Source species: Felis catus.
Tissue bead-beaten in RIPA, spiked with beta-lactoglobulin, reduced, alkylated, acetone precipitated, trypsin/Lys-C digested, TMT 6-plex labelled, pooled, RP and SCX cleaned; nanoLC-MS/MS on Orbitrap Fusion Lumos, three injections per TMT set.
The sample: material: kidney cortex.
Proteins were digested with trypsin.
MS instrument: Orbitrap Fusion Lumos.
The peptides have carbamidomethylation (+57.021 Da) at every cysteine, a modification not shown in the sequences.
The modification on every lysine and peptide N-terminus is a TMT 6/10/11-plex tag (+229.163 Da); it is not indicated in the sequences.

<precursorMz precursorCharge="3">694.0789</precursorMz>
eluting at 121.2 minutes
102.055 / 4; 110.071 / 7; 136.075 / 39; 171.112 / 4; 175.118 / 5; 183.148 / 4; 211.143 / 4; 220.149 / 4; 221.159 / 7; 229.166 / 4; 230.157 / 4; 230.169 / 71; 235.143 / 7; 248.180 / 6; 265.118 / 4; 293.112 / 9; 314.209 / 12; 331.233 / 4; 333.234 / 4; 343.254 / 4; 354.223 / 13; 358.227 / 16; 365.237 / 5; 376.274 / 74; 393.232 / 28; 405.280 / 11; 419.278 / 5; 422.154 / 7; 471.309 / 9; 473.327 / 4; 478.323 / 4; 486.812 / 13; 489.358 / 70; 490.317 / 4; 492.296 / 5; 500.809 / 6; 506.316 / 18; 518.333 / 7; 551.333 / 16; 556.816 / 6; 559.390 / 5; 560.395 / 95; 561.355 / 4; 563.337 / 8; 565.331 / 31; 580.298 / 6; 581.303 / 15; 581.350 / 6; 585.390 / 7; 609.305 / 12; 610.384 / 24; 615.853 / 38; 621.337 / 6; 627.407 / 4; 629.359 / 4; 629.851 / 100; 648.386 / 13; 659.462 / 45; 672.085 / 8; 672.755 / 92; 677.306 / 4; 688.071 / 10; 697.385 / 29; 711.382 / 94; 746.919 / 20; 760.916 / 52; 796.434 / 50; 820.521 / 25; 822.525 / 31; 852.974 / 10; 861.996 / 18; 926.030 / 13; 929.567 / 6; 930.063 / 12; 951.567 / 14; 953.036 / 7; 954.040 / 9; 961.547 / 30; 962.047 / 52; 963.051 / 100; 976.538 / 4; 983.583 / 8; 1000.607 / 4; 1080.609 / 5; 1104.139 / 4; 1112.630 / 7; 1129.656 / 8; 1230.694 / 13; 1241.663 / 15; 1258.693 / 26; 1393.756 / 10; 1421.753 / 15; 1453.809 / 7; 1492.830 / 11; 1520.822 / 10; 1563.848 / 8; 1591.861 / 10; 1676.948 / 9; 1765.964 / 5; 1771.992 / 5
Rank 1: QLRPLYEEYVALK [almost certain]
Molecular formula: C92[13C]8H160N20[15N]2O25
Explained intensity: 62%
Bond coverage: 11 of 12
What each peak is: imm(E) at 102.06, imm(Y) at 136.08, internal-VA at 171.11, internal-PL-CO at 183.15, internal-PL at 211.14, tag ion at 230.17, internal-YE-CO at 265.12, internal-YE at 293.11, b3^2 at 314.21, b4-NH3^2 at 354.22, b1 at 358.23, y1 at 376.27, b5^2 at 419.28, internal-YEE at 422.15, b2 at 471.31, y2 at 489.36, b6-NH3^2 at 492.30, b6^2 at 500.81, b7-NH3^2 at 556.82, y3 at 560.40, b7^2 at 565.33, b3-NH3 at 610.38, b8-NH3^2 at 621.34, b3 at 627.41, b8^2 at 629.85, y4 at 659.46, p-H2O^3 at 688.07, b9^2 at 711.38, b10^2 at 760.92, b11^2 at 796.43, b5-NH3 at 820.52, y5 at 822.53, b12^2 at 852.97, y12^2 at 862.00, y6 at 951.57, b6-NH3 at 983.58, b6 at 1000.61, y7 at 1080.61, b7-NH3 at 1112.63, b7 at 1129.66, a8 at 1230.69, b8-NH3 at 1241.66, b8 at 1258.69, a9 at 1393.76, b9 at 1421.75, y10 at 1453.81, a10 at 1492.83, b10 at 1520.82, b11 at 1591.86